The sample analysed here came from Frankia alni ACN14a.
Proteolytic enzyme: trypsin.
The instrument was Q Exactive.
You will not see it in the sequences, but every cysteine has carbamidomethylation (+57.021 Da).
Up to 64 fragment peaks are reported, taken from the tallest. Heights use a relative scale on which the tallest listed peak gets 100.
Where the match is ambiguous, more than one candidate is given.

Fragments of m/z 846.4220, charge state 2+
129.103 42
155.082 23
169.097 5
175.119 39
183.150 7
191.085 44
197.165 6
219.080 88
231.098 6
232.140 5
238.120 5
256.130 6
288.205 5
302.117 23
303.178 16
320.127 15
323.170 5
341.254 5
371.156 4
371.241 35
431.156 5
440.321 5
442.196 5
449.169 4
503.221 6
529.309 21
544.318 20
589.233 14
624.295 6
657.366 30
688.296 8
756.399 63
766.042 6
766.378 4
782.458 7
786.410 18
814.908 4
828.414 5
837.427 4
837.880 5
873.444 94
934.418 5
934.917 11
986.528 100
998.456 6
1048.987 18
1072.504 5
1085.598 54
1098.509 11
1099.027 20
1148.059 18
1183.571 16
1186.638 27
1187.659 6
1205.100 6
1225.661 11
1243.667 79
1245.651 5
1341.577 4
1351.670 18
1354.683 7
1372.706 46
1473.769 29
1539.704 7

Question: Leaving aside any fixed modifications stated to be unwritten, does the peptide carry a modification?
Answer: Yes, as follows: oxidation on M1.

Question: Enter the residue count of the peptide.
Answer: 16 amino acid residues.

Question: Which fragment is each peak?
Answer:
- 175.119: y1+ +R
- 371.241: y3+ +PV
- 529.309: y5+ +GT
- 657.366: y6+ +Q
- 786.410: y7+ +E
- 873.444: y8+ +S
- 986.528: y9+ +L
- 1085.598: y10+ +V
- 1186.638: y11+ +T
- 1243.667: y12+ +G
- 1372.706: y13+ +E
- 1473.769: y14+ +T
- 219.080: b2+ +M[Oxidation]A
- 320.127: b3+ +T
- 449.169: b4+ +E
- 1225.661: y12-H2O+
- 1354.683: y13-H2O+
- 155.082: b2-CH4SO+
- 256.130: b3-CH4SO+
- 302.117: b3-H2O+
- 431.156: b4-H2O+
- 442.196: b5-CH4SO+
- 589.233: b6-H2O+
- 688.296: b7-H2O+
- 191.085: a2+
- 231.098: int TE

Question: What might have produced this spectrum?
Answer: M[Oxidation]ATEGTVLSEQGTPVR
Reliability: fairly high
Next best: none

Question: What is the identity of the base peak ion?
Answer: The ion y9+ accounts for m/z 986.528: the last 9 residues (LSEQGTPVR), charge 1+.

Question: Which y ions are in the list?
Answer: y1, y3, y5, y6, y7, y8, y9, y10, y11, y12, y13 and y14.